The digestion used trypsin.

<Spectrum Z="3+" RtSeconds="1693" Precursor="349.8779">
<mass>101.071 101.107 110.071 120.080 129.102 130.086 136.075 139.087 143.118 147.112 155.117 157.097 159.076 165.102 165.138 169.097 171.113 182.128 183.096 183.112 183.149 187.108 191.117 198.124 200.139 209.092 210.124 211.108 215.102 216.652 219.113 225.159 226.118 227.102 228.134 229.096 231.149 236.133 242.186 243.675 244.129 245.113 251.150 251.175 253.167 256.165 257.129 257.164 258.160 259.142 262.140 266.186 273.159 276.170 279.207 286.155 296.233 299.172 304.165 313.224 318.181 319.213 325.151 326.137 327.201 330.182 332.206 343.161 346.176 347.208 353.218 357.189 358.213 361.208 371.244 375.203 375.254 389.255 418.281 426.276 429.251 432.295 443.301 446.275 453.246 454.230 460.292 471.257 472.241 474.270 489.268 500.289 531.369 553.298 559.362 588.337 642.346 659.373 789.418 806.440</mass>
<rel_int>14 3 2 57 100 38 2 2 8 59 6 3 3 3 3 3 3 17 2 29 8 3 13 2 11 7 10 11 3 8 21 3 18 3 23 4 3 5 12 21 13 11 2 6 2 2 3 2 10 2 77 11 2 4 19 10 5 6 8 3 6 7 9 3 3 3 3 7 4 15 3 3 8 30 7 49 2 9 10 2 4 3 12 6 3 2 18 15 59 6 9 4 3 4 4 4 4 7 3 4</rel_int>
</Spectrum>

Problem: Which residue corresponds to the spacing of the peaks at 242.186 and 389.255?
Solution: Subtraction gives 147.069, which matches the residue mass of phenylalanine (F) (147.068).

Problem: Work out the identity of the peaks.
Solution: y1 147.112; y2 262.140; y3 361.208; y4 489.268; y5 588.337; y6 659.373; y7 806.440; b2 242.186; b3 389.255; b4 460.292; b5 559.362; y1-H2O 129.102; y1-NH3 130.086; y2-H2O 244.129; y2-NH3 245.113; y4-H2O 471.257; y4-NH3 472.241; y4-H2O^2+ 236.133; y5-NH3^2+ 286.155; y6-NH3 642.346; y7-NH3 789.418; b2-NH3 225.159; b3-H2O 371.244; a4 432.295; a5 531.369; internal-AV-CO 143.118; internal-AV 171.113; internal-VD-CO 187.108; internal-FA-CO 191.117; internal-VQ-CO 200.139; internal-VD 215.102; internal-FA 219.113; internal-VQ 228.134; internal-KF 276.170; internal-AVQ 299.172; internal-FAV 318.181; internal-VQV 327.201; internal-QVD 343.161; internal-KFA 347.208; internal-KFAV 446.275; imm Q 101.071; imm K 101.107; imm F 120.080

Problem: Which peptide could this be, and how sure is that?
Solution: LKFAVQVDK
Conf.: very strong

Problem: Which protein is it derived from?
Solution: Large ribosomal subunit protein uL24A (RPL26A, P05743), residues 76 to 84 (other genes whose proteins hold it: 1).

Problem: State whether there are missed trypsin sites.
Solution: The missed-cleavage count is 1, with no cut after K2.